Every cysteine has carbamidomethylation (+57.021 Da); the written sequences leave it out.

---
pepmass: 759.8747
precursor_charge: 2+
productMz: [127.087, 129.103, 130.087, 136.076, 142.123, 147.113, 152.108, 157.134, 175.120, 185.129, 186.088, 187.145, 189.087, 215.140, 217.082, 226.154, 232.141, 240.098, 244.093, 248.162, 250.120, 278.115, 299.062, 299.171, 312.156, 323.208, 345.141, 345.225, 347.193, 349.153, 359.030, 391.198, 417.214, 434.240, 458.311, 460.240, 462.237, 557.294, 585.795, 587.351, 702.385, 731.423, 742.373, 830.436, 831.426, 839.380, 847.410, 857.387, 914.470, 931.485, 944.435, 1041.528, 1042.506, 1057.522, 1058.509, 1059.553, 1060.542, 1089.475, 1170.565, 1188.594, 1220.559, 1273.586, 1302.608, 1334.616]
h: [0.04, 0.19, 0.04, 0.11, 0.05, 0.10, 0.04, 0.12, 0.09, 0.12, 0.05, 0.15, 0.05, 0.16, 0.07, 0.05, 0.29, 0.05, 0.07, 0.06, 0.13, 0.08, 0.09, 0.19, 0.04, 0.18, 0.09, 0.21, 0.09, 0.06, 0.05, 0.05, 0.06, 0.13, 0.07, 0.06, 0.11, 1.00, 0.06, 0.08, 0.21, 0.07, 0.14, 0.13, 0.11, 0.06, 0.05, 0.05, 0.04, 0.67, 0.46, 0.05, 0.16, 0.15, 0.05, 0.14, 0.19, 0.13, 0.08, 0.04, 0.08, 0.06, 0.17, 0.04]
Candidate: LANYISDNAPPKES, near certain
PTMs: none; Bonds covered: 8 of 13; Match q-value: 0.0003; Neutral mass: 1517.735 Da
Ion assignments: 460.240 y4, 557.294 y5 +P, 742.373 y7 +NA, 857.387 y8 +D, 944.435 y9 +S, 1057.522 y10 +I, 1220.559 y11 +Y, 1334.616 y12 +N, 185.129 b2 +LA, 299.171 b3 +N, 462.237 b4 +Y, 217.082 y2-H2O, 839.380 y8-H2O, 157.134 a2, 434.240 a4, 323.208 int(PPK), 349.153 int(ANY), 391.198 int(NYI), 136.076 immonium Y

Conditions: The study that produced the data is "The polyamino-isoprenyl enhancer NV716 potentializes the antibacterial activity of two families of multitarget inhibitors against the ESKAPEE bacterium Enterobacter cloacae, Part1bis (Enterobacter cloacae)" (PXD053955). This sample is of Enterobacter cloacae origin. Conditions of this sample: strain: ATCC 23355; material: cell lysate; extract: streptavidin enrichment of click-labelled proteins. Proteins were proteolysed with trypsin. Note that the instrument was Q Exactive Plus. Peaks come from MaxQuant's processed lists, in which most multiply charged fragments are given as 1+.